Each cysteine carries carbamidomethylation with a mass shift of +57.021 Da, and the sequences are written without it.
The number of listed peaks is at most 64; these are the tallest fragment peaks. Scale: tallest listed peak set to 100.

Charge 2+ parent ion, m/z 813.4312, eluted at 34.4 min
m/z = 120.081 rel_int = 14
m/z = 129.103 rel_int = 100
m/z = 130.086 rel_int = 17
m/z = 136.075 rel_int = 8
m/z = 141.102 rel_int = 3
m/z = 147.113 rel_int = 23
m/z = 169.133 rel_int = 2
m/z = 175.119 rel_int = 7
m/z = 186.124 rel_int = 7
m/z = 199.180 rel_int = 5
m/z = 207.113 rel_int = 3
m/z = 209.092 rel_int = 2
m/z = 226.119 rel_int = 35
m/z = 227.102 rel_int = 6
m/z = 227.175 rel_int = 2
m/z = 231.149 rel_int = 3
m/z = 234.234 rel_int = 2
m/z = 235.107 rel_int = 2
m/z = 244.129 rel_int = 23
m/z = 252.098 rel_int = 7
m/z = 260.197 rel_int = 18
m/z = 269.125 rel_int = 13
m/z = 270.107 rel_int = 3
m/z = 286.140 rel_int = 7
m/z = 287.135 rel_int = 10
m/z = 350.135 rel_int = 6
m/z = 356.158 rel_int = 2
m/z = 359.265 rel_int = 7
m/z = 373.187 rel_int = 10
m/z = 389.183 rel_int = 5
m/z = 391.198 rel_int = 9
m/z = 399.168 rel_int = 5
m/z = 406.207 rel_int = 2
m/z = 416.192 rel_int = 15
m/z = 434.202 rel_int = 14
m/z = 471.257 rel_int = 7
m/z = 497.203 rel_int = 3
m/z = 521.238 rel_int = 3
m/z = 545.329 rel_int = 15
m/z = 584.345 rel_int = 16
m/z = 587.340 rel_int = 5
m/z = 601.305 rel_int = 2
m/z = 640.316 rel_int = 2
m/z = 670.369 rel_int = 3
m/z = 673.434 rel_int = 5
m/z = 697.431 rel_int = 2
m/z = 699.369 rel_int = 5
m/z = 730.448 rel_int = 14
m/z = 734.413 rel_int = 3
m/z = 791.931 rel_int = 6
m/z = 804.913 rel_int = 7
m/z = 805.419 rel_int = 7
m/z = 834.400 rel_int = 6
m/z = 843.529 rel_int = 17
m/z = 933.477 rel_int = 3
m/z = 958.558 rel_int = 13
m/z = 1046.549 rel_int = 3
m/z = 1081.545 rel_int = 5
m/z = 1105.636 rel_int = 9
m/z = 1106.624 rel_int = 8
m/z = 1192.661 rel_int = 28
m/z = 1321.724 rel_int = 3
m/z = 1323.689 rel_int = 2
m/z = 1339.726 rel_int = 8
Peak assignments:
129.103	y1-H2O
1192.661	y11
147.113	y1
260.197	y2
130.086	y1-NH3
843.529	y8
545.329	y5
416.192	b3-H2O
434.202	b3
120.081	immonium F
730.448	y7
958.558	y9
269.125	b2-H2O
287.135	b2
1105.636	y10
1339.726	y12
805.419	precursor-NH3^2 M+1
186.124	int(GK)
286.140	int(DLG)
359.265	y3
804.913	precursor-NH3^2
350.135	int(SFD)
673.434	y6
1081.545	b9
734.413	y13^2
497.203	int(FSFD)
670.369	y12^2
521.238	b4
1321.724	y12-H2O
207.113	int(FS-CO)
270.107	b2-NH3
235.107	int(FS)
406.207	a3
Candidates:
1) [+43.0058]-DKFSFDLGKGEVIK (confidence 99%)
Modified residues: carbamylation on the N-terminus; Molecular formula: C74H116N18O23; Mass error: +1.1 ppm; Matched intensity: 66%; Backbone bonds with an ion: 12 of 13; Observed mass: 1624.848 Da

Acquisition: The specimen is from Homo sapiens. Conditions of this sample: material: lung tissue; clinical group: lung squamous cell carcinoma tumor; method: label-free LC-MS/MS, Q Exactive, basic reversed-phase fractionation; fraction: bRPLC fraction 08. Enzyme used for proteolysis: trypsin. MS/MS fragmentation: HCD.